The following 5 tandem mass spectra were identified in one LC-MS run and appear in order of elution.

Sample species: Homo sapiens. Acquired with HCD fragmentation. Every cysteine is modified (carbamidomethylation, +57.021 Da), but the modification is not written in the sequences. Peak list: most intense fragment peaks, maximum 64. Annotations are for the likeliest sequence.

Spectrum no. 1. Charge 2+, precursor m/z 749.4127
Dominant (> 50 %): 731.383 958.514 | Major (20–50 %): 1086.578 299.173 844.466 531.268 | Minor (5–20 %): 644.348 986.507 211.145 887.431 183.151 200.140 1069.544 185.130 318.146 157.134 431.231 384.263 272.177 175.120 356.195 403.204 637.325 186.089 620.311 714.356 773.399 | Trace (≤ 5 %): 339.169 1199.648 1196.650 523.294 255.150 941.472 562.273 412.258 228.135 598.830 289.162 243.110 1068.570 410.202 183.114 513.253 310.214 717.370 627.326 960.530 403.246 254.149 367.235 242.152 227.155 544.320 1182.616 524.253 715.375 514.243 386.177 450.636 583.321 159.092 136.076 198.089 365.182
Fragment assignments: a_2 (157.134) | y_1 (175.120) | b_2 (185.130) | internal-AN (186.089) | internal-NL-CO (200.140) | internal-NL (228.135) | internal-LQ (242.152) | internal-QN (243.110) | y_2 (289.162) | b_3 (299.173) | internal-NLQ (356.195) | a_4 (384.263) | y_3-NH3 (386.177) | y_3 (403.204) | b_4 (412.258) | y_4-H2O (513.253) | y_4-NH3 (514.243) | b_5-NH3 (523.294) | y_4 (531.268) | y_5-NH3 (627.326) | b_6-NH3 (637.325) | y_5 (644.348) | y_6-NH3 (714.356) | y_6 (731.383) | y_7 (844.466) | y_8-NH3 (941.472) | y_8 (958.514) | y_9-H2O (1068.570) | y_9-NH3 (1069.544) | y_9 (1086.578) | y_10-NH3 (1182.616) | y_10 (1199.648)
Suggested sequence: LANLQNISLQNNR
Confidence: 0.99

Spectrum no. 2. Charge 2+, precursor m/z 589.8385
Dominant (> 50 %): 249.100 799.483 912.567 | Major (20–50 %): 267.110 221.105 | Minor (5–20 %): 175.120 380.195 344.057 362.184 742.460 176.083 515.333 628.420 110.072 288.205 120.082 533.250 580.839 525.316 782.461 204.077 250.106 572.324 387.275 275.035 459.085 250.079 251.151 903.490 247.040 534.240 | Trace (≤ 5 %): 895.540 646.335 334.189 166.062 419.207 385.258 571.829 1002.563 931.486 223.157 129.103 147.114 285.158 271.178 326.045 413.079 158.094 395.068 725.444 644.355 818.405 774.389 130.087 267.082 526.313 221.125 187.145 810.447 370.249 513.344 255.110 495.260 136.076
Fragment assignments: imm(H) (110.072) | y_1-NH3 (158.094) | y_1 (175.120) | internal-HL-CO (223.157) | b_2-H2O (249.100) | internal-HL (251.151) | b_2 (267.110) | y_2-NH3 (271.178) | internal-LGN (285.158) | y_2 (288.205) | b_3-H2O (362.184) | y_3-NH3 (370.249) | b_3 (380.195) | y_3 (387.275) | b_4-H2O (419.207) | y_4 (515.333) | y_9 2+ (525.316) | b_5-H2O (533.250) | parent-H2O 2+ (580.839) | y_5 (628.420) | b_6-H2O (646.335) | y_6 (742.460) | b_7-H2O (774.389) | y_7-NH3 (782.461) | y_7 (799.483) | y_8-NH3 (895.540) | y_8 (912.567)
Suggested sequence: Q[Deamidated]HLGNLQVLR
Confidence: 0.99

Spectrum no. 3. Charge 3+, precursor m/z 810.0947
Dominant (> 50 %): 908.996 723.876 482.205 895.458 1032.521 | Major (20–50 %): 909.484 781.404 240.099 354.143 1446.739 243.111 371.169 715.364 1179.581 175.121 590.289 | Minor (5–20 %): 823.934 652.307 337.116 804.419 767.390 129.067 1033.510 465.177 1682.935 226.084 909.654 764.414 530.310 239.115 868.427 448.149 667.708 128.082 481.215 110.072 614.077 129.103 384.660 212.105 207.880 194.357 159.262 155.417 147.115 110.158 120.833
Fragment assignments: imm(H) (110.072) | y_1 (175.121) | b_2-H2O (239.115) | b_2-NH3 (240.099) | internal-QN (243.111) | b_3-NH3 (354.143) | b_3 (371.169) | b_4-H2O (481.215) | b_4-NH3 (482.205) | y_4 (530.310) | y_9 2+ (590.289) | b_6-NH3 (652.307) | y_12-NH3 2+ (715.364) | y_12 2+ (723.876) | b_7-H2O (764.414) | y_13 2+ (767.390) | y_6 (781.404) | parent-NH3 3+ (804.419) | y_14 2+ (823.934) | y_7 (895.458) | y_16 2+ (908.996) | y_8 (1032.521) | y_9 (1179.581) | y_12 (1446.739)
Suggested sequence: QQNQIGLLSPGLFHNNHNLQR
Confidence: 0.99

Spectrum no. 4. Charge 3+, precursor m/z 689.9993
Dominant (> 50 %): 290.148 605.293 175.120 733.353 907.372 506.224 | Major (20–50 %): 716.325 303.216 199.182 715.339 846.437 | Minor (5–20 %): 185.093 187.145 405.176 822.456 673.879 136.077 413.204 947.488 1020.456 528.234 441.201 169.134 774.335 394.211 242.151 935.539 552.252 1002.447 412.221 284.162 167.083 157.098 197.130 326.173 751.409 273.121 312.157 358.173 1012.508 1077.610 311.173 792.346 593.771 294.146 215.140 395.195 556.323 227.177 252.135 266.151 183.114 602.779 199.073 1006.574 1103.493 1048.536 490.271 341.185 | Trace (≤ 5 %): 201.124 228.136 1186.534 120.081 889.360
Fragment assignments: imm(Y) (136.077) | a_2 (157.098) | b_2-H2O (167.083) | internal-PV-CO (169.134) | y_1 (175.120) | internal-VT-H2O (183.114) | b_2 (185.093) | internal-LT-CO (187.145) | internal-PV (197.130) | internal-VT (201.124) | internal-LT (215.140) | internal-QV (228.136) | internal-IQ (242.151) | b_3-H2O (266.151) | y_2-NH3 (273.121) | b_3 (284.162) | y_2 (290.148) | y_5-H2O 2+ (294.146) | internal-PVE (326.173) | y_6-H2O 2+ (358.173) | b_4-H2O (395.195) | y_3 (405.176) | b_4 (413.204) | internal-PVED (441.201) | y_4 (506.224) | b_5 (528.234) | y_5 (605.293) | y_6-H2O (715.339) | y_6-NH3 (716.325) | y_6 (733.353) | b_7-H2O (774.335) | b_7 (792.346) | y_7 (846.437) | b_8-H2O (889.360) | b_8 (907.372) | y_8 (947.488) | b_9-H2O (1002.447) | b_9 (1020.456) | y_9 (1048.536) | b_10-H2O (1103.493)
Suggested sequence: SPVEDYTDLTTIQVTDDR
Confidence: 0.99

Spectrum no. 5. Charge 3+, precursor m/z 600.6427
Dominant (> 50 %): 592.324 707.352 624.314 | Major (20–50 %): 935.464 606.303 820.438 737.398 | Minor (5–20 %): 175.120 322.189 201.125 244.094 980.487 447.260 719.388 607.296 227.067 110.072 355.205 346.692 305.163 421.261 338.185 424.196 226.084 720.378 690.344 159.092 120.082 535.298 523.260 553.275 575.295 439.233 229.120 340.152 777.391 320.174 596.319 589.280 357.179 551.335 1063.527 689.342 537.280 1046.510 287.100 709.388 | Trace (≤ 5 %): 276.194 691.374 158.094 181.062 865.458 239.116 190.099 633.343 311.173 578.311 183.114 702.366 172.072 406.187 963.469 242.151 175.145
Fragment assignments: imm(H) (110.072) | imm(F) (120.082) | y_1-NH3 (158.094) | internal-GN (172.072) | y_1 (175.120) | b_2-H2O (183.114) | b_2 (201.125) | internal-DL (229.120) | internal-HT (239.116) | internal-LQ (242.151) | internal-QD (244.094) | internal-DGN (287.100) | y_2-NH3 (305.163) | b_3-H2O (320.174) | y_2 (322.189) | b_3 (338.185) | internal-LQD (357.179) | y_3 (421.261) | internal-HTNA (424.196) | b_4 (439.233) | y_9-H2O 2+ (523.260) | y_4 (535.298) | b_5 (553.275) | y_5-NH3 (575.295) | y_5 (592.324) | a_6 (596.319) | b_6-H2O (606.303) | b_6 (624.314) | y_6-H2O (689.342) | y_6 (707.352) | b_7-H2O (719.388) | b_7-NH3 (720.378) | b_7 (737.398) | y_7 (820.438) | b_8 (865.458) | y_8 (935.464) | b_9 (980.487) | y_9 (1063.527)
Suggested sequence: SLHTNALQDLDGNVFR
Confidence: 0.99